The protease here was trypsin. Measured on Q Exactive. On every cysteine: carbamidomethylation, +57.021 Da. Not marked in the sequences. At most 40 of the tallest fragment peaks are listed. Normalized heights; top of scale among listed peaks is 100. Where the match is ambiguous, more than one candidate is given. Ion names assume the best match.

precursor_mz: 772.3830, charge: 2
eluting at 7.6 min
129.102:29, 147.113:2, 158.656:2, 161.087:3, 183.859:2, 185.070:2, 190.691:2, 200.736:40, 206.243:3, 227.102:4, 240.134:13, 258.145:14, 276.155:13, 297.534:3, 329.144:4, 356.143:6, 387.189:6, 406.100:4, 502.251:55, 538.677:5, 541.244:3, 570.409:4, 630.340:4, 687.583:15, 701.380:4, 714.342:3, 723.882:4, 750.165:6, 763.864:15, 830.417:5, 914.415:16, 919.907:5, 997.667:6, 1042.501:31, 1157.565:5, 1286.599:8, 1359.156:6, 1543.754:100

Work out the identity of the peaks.
  1543.75 precursor
  502.25 y4
  1042.50 b9
  129.10 y1-H2O
  914.42 b8
  763.86 precursor-NH3(2+)
  258.15 b2
  240.13 b2-H2O
  276.16 y2
  1286.60 y11
  356.14 internal PEE
  387.19 b3
  830.42 y7
  1157.57 y10
  701.38 y6
  227.10 internal PE
  630.34 y5
  329.14 internal EAQ
  714.34 b6
  147.11 y1

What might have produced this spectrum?
1) KEEAQQEAKPEEK (0.99)

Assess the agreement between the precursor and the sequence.
Theory gives m/z 772.3836; the error is then -0.7 ppm.